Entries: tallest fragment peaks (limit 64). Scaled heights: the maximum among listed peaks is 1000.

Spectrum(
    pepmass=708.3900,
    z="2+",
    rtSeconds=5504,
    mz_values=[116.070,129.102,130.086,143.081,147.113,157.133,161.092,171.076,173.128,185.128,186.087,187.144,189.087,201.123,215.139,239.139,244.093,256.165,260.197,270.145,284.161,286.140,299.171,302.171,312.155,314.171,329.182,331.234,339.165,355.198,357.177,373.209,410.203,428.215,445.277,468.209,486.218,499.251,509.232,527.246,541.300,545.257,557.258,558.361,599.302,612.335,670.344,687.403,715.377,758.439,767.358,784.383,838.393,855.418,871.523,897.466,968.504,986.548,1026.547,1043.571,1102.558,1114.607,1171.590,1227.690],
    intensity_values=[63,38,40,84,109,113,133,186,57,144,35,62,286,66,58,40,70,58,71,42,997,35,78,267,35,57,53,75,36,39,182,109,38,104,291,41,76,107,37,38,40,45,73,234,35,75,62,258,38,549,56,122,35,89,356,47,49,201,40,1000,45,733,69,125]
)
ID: STLAGDLAEINAIK (confidence 99%)
Chemical formula: C61H106N16O22 | Calculated mass: 1414.7668 Da | Mass error: -0.9 ppm | Intensity explained: 82% | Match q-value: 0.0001 | Residues whose order the peaks leave open: S1-T2
Ions assigned:
129.10: y(1)-H2O
130.09: y(1)-NH3
147.11: y(1)
157.13: int. LA-CO
161.09: a(2)
171.08: b(2)-H2O
185.13: int. LA
186.09: int. NA
187.14: int. TL-CO
189.09: b(2)
215.14: int. TL
244.09: int. AGD
260.20: y(2)
284.16: b(3)-H2O
286.14: int. GDL
299.17: int. INA
302.17: b(3)
314.17: int. LAE
331.23: y(3)
339.17: int. EIN-H2O
355.20: b(4)-H2O
357.18: int. EIN
373.21: b(4)
428.22: int. AEIN
445.28: y(4)
527.25: b(6)-H2O
545.26: b(6)
558.36: y(5)
687.40: y(6)
758.44: y(7)
871.52: y(8)
986.55: y(9)
1026.55: y(10)-NH3
1043.57: y(10)
1114.61: y(11)
1227.69: y(12)

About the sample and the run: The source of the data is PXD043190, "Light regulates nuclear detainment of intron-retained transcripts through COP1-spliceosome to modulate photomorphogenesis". Taxonomy: Arabidopsis thaliana. Protease used: trypsin. The peptide ions were fragmented by HCD; the mass spectrometer was Orbitrap Fusion.